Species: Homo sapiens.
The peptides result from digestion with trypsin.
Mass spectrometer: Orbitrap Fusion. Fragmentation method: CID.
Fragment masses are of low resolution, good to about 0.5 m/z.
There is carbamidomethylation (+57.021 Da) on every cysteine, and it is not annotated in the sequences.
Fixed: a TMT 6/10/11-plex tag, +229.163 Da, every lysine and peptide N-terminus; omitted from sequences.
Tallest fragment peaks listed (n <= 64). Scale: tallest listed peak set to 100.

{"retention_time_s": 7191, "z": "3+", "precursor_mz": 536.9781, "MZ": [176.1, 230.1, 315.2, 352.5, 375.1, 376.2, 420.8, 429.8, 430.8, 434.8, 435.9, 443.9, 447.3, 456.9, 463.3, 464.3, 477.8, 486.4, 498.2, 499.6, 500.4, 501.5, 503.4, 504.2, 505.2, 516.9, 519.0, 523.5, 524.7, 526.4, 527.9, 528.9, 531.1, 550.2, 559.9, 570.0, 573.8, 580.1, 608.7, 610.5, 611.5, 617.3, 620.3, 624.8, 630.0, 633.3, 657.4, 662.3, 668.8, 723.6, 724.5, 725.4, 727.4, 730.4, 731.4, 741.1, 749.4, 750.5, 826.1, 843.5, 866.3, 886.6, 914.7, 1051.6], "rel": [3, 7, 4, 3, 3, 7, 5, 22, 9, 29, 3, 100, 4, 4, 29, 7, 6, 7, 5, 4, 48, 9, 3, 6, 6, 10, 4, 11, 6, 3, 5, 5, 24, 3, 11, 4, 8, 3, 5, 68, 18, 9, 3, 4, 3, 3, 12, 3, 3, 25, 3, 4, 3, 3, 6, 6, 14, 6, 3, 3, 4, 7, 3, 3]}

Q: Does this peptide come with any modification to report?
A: No, nothing to report.

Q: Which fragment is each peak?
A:
* 376.2 = y(1)
* 434.8 = b(6)-H2O(2+)
* 443.9 = b(6)(2+)
* 463.3 = y(2)
* 464.3 = y(2) M+1
* 500.4 = b(7)(2+)
* 503.4 = a(3)
* 573.8 = b(8)(2+)
* 610.5 = y(3)
* 611.5 = y(3) M+1
* 617.3 = b(9)(2+)
* 662.3 = b(4)
* 723.6 = y(4)
* 724.5 = y(4) M+1
* 749.4 = b(5)
* 750.5 = b(5) M+1
* 886.6 = b(6)

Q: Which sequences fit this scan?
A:
* STIMSHLFSK - secure

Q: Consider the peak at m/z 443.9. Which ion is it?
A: That's b(6)(2+) at m/z 443.9, in other words the first 6 residues (STIMSH), charge 2+.